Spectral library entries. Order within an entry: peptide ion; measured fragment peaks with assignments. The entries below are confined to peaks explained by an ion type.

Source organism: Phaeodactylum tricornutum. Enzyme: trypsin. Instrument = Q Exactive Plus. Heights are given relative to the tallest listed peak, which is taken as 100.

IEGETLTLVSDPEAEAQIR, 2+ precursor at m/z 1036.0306
175.12 17 y1
215.14 12 a2
243.13 10 b2
487.30 10 y4
512.23 10 b5-18
530.24 9 b5
687.38 6 y6
726.36 11 b7-18
913.47 100 y8
1028.50 11 y9
1115.53 51 y10
1214.60 40 y11
1327.68 22 y12
1428.73 29 y13
1541.82 6 y14
1542.82 7 y14 iso1
Match probability: 99%

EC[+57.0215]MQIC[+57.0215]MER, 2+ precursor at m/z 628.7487
101.07 36 Q immonium
102.06 40 a1
104.05 49 M immonium
175.12 71 y1
272.07 66 b2-18
290.08 42 b2
403.11 23 b3-18
435.20 22 y3
595.23 100 y4
708.31 72 y5
819.35 25 y6-17
836.37 49 y6
967.41 56 y7
Match probability: 99%